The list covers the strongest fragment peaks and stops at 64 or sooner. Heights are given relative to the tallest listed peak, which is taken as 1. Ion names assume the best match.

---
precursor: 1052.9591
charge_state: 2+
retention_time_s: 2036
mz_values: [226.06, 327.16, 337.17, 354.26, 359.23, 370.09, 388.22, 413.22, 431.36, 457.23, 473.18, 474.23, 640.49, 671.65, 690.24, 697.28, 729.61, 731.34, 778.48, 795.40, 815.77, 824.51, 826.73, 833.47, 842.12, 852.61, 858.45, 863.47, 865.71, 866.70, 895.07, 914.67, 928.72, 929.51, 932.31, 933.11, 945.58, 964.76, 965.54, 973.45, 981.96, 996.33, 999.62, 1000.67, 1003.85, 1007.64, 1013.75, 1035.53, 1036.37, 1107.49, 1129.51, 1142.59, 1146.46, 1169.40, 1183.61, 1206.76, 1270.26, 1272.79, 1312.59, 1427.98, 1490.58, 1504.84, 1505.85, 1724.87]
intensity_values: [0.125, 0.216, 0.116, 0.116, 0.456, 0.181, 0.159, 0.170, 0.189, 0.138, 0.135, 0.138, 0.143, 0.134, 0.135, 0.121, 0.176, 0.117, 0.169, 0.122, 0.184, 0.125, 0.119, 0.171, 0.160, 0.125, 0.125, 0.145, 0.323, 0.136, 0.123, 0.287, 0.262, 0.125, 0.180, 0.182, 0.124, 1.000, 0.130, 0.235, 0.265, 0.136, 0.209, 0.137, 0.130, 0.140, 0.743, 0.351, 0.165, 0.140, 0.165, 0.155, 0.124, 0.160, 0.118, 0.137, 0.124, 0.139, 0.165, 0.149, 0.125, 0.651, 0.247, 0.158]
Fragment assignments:
ion	m/z
y7	795.40
y9	1013.75
y10	1142.59
b10-NH3	1146.46
Proposed peptide: TIQTDEM[+15.9949]QEAFDSFEAAR 90%
Mods: oxidation on M7
Formula: C88H133N23O35S
Mass error: -0.9 ppm
Explained intensity: 9%
Bond coverage: 3 of 17
Precursor neutral mass: 2103.904 Da

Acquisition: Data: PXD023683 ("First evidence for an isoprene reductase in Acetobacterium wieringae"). Sample details: organism: enrichment culture (Acetobacterium wieringae and Comamonas sp.); material: cells; medium: H2/bicarbonate minimal medium; treatment: no isoprene; time: 10 days. The digest was prepared with trypsin. The measurements used Orbitrap Fusion Lumos as the mass spectrometer and HCD for fragmentation. Expect fragment mass errors of up to 0.5 m/z.